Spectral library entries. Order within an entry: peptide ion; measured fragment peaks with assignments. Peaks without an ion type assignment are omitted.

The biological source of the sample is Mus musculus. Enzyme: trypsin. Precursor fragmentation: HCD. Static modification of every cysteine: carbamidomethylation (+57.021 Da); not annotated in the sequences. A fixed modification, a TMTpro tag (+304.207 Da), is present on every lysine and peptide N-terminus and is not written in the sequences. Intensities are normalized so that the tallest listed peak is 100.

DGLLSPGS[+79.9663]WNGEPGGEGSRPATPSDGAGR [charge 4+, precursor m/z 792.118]
[784.872,100] [y17²⁺] [790.461,34] [b5] [877.903,31] [y19²⁺] [590.345,26] [b3] [360.198,26] [y4]
[703.429,25] [b4] [934.925,17] [y20²⁺] [772.451,12] [b5-H2O] [736.346,11] [y16²⁺] [1090.985,10] [y23-H3PO4²⁺]
[614.804,9] [y13²⁺] [562.350,9] [a3] [928.446,9] [y10] [477.262,7] [b2] [849.392,7] [y18²⁺]
[776.361,7] [y17-NH3²⁺] [762.466,7] [a5] [926.413,6] [y20-NH3²⁺] [420.240,6] [b1] [1139.510,6] [y24-H3PO4²⁺]
[775.867,6] [y17-H2O²⁺] [523.584,5] [y17³⁺] [1027.964,5] [y21²⁺] [659.309,5] [y7] [159.091,4] [imm W]
[707.835,4] [y15²⁺] [1062.473,4] [y22-H3PO4²⁺] [675.435,4] [a4] [641.299,3] [y7-H2O] [1013.555,3] [b8-H3PO4]
Confidence: firm, 99%